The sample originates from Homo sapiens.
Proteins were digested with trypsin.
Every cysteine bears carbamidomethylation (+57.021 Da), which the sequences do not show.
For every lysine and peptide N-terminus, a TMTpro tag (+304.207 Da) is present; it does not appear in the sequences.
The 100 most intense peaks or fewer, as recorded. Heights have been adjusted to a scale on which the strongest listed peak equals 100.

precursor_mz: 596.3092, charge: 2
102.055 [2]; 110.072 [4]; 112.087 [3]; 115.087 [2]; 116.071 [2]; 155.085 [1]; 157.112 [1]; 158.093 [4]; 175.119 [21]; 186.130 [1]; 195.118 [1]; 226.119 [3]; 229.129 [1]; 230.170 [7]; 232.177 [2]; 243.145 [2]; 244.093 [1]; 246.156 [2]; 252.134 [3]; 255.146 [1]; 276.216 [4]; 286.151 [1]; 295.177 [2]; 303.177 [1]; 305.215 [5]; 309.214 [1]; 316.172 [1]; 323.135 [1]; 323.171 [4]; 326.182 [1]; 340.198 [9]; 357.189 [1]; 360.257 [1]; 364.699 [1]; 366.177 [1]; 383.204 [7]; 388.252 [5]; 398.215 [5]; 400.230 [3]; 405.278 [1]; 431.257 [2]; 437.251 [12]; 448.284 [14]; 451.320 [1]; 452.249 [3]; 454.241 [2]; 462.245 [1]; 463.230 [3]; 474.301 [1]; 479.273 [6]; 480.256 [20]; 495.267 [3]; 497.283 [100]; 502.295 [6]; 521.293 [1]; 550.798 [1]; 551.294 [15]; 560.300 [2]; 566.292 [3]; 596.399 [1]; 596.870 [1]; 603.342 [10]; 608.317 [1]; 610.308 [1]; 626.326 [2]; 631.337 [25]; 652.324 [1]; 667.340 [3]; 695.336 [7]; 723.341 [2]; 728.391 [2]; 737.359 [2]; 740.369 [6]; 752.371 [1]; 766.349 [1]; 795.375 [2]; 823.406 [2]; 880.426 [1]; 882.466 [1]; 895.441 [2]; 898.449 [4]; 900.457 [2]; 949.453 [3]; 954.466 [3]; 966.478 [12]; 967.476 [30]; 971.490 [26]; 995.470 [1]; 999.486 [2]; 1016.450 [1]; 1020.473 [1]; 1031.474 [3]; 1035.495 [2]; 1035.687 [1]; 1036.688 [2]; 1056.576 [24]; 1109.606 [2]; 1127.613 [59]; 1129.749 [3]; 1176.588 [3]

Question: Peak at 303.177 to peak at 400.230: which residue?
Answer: The spacing comes out at 97.053. That corresponds to proline (P), residue mass 97.053.

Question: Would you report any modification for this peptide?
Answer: Yes, this peptide carries oxidation on M1.

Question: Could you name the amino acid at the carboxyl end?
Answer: It is arginine (R).

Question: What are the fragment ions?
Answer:
* 175.119 = y1
* 246.156 = y2
* 303.177 = y3
* 400.230 = y4
* 497.283 = y5
* 626.326 = y6
* 740.369 = y7
* 452.249 = b1
* 566.292 = b2
* 695.336 = b3
* 158.093 = y1-NH3
* 229.129 = y2-NH3
* 286.151 = y3-NH3
* 383.204 = y4-NH3
* 480.256 = y5-NH3
* 608.317 = y6-H2O
* 723.341 = y7-NH3
* 502.295 = b2-CH4SO
* 631.337 = b3-CH4SO
* 728.391 = b4-CH4SO
* 882.466 = b6-CH4SO
* 999.486 = b7-H2O
* 667.340 = a3
* 226.119 = int(PGA)
* 252.134 = int(PPG)
* 323.171 = int(PPGA)
* 102.055 = immonium E
* 112.087 = immonium R-NH3
* 305.215 = whole tag

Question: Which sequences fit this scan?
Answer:
1. M[+15.9949]NEPPGAR	firm

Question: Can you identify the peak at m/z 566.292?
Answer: You are looking at b2 at m/z 566.292, which corresponds to the first 2 residues (MN), charge 1+.

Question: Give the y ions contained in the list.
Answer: y1, y2, y3, y4, y5, y6 and y7.

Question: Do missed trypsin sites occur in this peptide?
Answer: None were missed.

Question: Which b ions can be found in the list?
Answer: b1, b2 and b3.